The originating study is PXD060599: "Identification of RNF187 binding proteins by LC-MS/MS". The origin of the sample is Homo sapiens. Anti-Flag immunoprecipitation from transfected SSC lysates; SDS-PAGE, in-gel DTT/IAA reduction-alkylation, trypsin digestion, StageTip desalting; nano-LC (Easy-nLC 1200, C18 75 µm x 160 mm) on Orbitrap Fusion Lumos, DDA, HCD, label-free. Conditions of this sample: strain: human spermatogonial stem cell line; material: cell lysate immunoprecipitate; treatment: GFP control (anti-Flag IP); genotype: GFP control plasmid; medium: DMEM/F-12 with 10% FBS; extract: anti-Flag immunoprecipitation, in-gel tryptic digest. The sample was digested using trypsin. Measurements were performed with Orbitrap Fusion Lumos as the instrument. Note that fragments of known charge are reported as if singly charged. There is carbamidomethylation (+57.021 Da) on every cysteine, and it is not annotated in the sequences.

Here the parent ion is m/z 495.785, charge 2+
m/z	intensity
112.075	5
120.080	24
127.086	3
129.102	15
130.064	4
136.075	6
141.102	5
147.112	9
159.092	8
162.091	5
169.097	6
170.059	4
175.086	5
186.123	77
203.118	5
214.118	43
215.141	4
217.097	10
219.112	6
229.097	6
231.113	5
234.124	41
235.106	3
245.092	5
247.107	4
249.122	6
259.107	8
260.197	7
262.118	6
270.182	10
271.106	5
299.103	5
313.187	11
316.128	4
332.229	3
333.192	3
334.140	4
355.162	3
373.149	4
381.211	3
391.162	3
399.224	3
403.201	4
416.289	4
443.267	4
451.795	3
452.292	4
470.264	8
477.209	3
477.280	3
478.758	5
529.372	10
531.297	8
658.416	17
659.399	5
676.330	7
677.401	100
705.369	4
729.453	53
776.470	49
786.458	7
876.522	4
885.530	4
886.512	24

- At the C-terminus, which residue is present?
  Lysine (K)

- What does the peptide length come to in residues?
  Peptide length = 8 residues.

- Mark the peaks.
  {"147.11": "y1 +K", "260.20": "y2 +I", "416.29": "y3 +K[Formyl]", "529.37": "y4 +L", "658.42": "y5 +E", "729.45": "y6 +A", "876.52": "y7 +F", "262.12": "b2 +NF", "129.10": "y1-H2O", "245.09": "b2-NH3", "316.13": "b3-NH3", "234.12": "a2", "381.21": "int(ELK[Formyl]-H2O)", "399.22": "int(ELK[Formyl])", "470.26": "int(AELK[Formyl])", "120.08": "F immonium"}

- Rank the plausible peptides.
  NFAELK[Formyl]IK (fairly confident)